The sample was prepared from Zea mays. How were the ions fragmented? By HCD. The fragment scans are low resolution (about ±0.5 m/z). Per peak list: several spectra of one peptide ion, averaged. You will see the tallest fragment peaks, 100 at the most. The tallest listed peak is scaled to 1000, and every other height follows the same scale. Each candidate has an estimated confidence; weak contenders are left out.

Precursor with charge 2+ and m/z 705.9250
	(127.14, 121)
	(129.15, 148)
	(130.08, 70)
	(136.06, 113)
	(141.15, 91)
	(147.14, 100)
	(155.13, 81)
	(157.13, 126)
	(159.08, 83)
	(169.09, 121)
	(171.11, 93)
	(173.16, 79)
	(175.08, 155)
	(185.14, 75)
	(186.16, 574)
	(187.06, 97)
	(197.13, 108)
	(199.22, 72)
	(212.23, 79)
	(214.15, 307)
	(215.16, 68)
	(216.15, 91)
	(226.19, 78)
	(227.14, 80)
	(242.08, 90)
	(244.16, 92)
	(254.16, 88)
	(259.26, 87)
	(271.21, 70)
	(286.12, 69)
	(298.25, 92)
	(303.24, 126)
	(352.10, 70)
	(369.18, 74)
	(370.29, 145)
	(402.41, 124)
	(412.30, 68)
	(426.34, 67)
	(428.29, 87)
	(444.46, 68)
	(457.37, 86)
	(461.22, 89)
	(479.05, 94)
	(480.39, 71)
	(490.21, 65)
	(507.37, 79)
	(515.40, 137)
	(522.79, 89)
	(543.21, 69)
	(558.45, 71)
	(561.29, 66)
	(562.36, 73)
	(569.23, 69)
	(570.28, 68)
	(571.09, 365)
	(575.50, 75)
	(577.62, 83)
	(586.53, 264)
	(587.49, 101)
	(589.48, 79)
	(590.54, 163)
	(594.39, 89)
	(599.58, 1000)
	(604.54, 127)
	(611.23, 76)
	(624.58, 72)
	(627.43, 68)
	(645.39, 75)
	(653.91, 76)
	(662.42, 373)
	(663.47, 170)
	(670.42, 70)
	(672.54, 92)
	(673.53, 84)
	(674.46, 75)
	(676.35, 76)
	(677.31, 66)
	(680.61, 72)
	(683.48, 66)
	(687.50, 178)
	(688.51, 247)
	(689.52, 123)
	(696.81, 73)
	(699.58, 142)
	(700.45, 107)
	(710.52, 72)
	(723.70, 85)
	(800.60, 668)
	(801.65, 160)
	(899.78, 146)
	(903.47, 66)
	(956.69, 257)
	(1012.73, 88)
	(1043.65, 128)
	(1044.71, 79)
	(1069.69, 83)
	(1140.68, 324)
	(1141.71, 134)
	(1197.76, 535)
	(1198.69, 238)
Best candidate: NVGPSGVTIAIVRK
P(correct): 99%
Modified residues: none
Theoretical neutral mass: 1409.8354 Da
Share of listed intensity explained: 49%
Cleavages seen: 12 of 13
Order not fixed by the main ion series: N1-V2
Ions assigned:
y1-H2O 129.15
y1 147.14
a2 186.16
b2-NH3 197.13
b2 214.15
b3-NH3 254.16
b3 271.21
y2 303.24
y3 402.41
y9(2+) 479.05
y4 515.40
y11(2+) 571.09
y5 586.53
y5 iso1 587.49
b7-NH3 594.39
y12(2+) 599.58
b7 611.23
y6 699.58
y7 800.60
y7 iso1 801.65
y8 899.78
y9 956.69
y10 1043.65
y10 iso1 1044.71
y11 1140.68
y11 iso1 1141.71
y12 1197.76
y12 iso1 1198.69